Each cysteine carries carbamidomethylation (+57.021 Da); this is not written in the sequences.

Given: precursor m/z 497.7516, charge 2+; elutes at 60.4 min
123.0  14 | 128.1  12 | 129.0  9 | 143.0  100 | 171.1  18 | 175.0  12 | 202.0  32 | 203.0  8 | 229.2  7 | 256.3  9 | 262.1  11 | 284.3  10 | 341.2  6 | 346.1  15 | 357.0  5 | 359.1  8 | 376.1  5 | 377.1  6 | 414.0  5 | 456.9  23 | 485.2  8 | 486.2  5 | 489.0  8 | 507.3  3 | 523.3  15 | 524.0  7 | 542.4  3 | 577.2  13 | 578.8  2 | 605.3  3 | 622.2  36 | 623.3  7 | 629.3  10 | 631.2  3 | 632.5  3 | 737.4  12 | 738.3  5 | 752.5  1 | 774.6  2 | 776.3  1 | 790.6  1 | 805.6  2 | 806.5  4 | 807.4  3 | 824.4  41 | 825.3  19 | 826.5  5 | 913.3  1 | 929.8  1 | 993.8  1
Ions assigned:
mz,ion
175.0,y1
262.1,y2
376.1,y3
523.3,y4
622.2,y5
737.4,y6
824.4,y7
171.1,b2
359.1,y3-NH3
605.3,y5-NH3
143.0,a2
623.3,y5 isotope
738.3,y6 isotope
825.3,y7 isotope
Call: GISDVFNSR
Probability: 99%
PTMs: none
Mass error: +0.7 ppm
Protein: Glypican 6a (gpc6a, A7MBT1)
Position in protein: 354-362
Protein's organism: Danio rerio

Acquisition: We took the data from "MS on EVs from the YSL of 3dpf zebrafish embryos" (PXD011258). The sample analysed here came from Danio rerio. Peptides were produced with trypsin as the protease. Spectra were recorded on LTQ Orbitrap using HCD fragmentation. The fragment scans are low resolution (about ±0.5 m/z).